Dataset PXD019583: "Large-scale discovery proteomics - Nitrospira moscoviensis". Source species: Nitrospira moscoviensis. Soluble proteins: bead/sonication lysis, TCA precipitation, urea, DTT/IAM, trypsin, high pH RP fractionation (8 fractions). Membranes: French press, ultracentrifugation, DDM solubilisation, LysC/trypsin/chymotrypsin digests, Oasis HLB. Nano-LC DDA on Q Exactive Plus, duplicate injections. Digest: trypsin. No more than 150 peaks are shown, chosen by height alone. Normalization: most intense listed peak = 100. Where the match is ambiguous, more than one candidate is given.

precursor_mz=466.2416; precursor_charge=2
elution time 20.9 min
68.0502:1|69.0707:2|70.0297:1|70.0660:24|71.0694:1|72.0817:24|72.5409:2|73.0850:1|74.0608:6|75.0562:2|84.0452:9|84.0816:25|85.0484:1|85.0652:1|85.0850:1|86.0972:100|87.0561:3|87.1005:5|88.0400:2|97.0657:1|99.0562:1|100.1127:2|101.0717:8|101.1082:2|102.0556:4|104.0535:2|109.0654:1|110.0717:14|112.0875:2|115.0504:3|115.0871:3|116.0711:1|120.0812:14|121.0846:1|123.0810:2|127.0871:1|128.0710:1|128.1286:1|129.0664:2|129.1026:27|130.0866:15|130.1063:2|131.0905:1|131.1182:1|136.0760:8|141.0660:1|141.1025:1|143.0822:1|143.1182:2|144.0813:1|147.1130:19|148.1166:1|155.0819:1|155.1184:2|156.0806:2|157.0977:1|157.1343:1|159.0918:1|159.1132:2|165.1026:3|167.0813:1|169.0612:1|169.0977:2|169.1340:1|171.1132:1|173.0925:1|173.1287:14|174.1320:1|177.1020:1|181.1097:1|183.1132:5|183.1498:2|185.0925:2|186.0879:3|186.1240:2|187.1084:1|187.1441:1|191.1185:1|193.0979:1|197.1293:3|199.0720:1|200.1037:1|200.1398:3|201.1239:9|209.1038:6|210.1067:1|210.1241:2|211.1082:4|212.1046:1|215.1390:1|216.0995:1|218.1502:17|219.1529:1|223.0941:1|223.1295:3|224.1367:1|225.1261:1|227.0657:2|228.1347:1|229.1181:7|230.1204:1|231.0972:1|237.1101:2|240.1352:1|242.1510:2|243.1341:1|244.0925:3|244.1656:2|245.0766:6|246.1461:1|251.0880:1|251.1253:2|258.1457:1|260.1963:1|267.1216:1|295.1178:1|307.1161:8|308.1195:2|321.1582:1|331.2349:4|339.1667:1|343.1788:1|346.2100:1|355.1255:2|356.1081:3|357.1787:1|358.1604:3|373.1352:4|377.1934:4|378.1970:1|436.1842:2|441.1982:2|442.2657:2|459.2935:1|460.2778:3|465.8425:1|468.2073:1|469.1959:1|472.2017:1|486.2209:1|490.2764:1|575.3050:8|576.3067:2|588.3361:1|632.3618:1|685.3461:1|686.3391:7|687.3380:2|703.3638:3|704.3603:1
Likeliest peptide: [Formyl]-SLQDEIAK - 85%; another sequence or form - 15%
Modifications: formylation on the N-terminus | Explained intensity: 53% | Backbone bonds with an ion: 6 of 7 | Precursor neutral mass: 930.469 Da | Order not fixed by the main ion series: S1-L2
Peak annotations:
mz,ion
147.1130,y1
218.1502,y2
331.2349,y3
460.2778,y4
575.3050,y5
703.3638,y6
229.1181,b2
357.1787,b3
472.2017,b4
129.1026,y1-H2O
130.0866,y1-NH3
200.1398,y2-H2O
442.2657,y4-H2O
686.3391,y6-NH3
343.1788,y6-H2O^2
211.1082,b2-H2O
339.1667,b3-H2O
88.0400,a1
201.1239,a2
355.1255,int QDE-H2O
358.1604,int DEI
373.1352,int QDE
486.2209,int LQDE
84.0452,Imm-E-H2O
84.0816,Imm-K-NH3
86.0972,Imm-L/I
101.0717,Imm-Q
101.1082,Imm-K
102.0556,Imm-E
85.0484,Imm-E-H2O 13C
85.0850,Imm-K-NH3 13C
87.1005,Imm-L/I 13C
130.1063,y1-H2O 13C
131.0905,y1-NH3 13C
148.1166,y1 13C
219.1529,y2 13C
230.1204,b2 13C
576.3067,y5 13C
687.3380,y6-NH3 13C